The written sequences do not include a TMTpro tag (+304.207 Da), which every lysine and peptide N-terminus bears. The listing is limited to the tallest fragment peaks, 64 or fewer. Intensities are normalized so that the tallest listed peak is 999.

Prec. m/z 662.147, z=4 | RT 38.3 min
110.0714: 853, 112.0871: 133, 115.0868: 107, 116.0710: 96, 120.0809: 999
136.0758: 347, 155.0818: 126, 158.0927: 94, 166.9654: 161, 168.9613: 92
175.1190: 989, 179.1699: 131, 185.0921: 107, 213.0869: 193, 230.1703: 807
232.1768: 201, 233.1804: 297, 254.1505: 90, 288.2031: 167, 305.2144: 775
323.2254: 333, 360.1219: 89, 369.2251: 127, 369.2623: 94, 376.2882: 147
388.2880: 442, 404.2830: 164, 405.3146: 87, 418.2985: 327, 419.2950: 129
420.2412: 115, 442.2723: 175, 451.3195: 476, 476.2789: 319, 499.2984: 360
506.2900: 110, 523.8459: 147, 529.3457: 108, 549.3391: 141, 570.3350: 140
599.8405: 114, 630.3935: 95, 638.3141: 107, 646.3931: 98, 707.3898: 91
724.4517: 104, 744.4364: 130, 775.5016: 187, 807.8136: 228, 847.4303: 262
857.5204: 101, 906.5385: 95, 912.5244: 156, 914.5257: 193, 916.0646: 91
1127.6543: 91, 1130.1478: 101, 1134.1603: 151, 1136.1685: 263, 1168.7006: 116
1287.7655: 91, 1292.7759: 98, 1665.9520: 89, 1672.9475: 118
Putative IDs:
1. KQM(+15.99)ADTGKLNTLLQR (confidence 0.90)
Modified residues: oxidation on M3
Chemical formula: C96[13C]21H204N26[15N]6O33S
Calculated mass: 2644.5516 Da
Share of listed intensity explained: 20%
Bonds covered: 7 of 14
From protein: Heterogeneous nuclear ribonucleoprotein U (HNRNPU, Q00839)
Residues: 544-558
Protein's organism: Homo sapiens
Precursor neutral mass: 2644.559 Da
Stretches of unproven order: Q2-D5, T6-K8, L12-Q14
Fragment ions:
- 175.1190: y1
- 529.3457: y4
- 630.3935: y5
- 744.4364: y6
- 857.5204: y7
- 724.4517: y10²⁺
- 369.2623: b1²⁺
- 599.8405: b5²⁺
- 158.0927: y1-NH3
- 112.0871: immonium R-NH3
- 305.2144: cleaved tag

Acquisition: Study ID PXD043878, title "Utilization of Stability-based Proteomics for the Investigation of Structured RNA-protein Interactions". The material is from Homo sapiens. The sample: strain: LNCaP; material: nuclear lysate. Peptides were produced with trypsin as the protease. Recorded with HCD fragmentation (instrument: Orbitrap Exploris 480).